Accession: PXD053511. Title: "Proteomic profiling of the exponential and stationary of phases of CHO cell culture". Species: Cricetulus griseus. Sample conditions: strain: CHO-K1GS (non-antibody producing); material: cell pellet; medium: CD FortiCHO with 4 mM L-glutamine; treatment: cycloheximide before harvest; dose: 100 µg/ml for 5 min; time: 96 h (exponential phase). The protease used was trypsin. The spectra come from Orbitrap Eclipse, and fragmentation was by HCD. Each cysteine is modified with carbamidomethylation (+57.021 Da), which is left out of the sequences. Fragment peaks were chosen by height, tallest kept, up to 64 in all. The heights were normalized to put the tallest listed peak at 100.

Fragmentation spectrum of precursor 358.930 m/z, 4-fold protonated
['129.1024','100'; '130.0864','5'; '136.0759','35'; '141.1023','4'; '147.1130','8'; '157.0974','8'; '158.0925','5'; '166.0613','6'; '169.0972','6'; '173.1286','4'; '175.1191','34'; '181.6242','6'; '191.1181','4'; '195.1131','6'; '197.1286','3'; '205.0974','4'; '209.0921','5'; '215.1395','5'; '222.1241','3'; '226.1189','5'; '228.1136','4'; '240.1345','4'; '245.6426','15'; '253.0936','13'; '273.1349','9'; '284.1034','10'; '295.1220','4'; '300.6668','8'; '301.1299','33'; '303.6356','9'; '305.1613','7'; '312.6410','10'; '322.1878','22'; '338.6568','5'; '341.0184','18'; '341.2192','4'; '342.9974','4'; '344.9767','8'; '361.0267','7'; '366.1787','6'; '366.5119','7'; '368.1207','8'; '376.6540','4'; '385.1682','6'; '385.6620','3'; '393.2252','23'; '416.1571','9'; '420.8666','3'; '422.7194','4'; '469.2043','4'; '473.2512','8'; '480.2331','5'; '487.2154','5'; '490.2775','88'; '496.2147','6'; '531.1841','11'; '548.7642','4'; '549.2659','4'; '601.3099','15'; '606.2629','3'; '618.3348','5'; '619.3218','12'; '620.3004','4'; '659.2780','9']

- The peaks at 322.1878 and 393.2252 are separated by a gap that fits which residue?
  Observed difference: 71.0374. Matching residue: alanine (A). Residue mass: 71.0371.

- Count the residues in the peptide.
  Residue count: 12.

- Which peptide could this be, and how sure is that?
  GVYHDDKQPAFR
Probability correct: 0.99

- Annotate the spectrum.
  175.1191 = y1, 322.1878 = y2, 393.2252 = y3, 490.2775 = y4, 245.6426 = y4++, 618.3348 = y5, 157.0974 = b2, 158.0925 = y1-NH3, 305.1613 = y2-NH3, 473.2512 = y4-NH3, 601.3099 = y5-NH3, 422.7194 = y7-NH3++, 480.2331 = y8-NH3++, 548.7642 = y9-NH3++, 129.1024 = a2, 141.1023 = int. PA-CO, 169.0972 = int. PA, 226.1189 = int. QP, 253.0936 = int. HD, 273.1349 = int. YH-CO, 301.1299 = int. YH, 368.1207 = int. HDD, 416.1571 = int. YHD, 487.2154 = int. DDKQ, 496.2147 = int. HDDK, 531.1841 = int. YHDD, 136.0759 = imm Y, 549.2659 = y9-NH3++ M+1

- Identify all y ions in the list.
  y1, y2, y3, y4 and y5.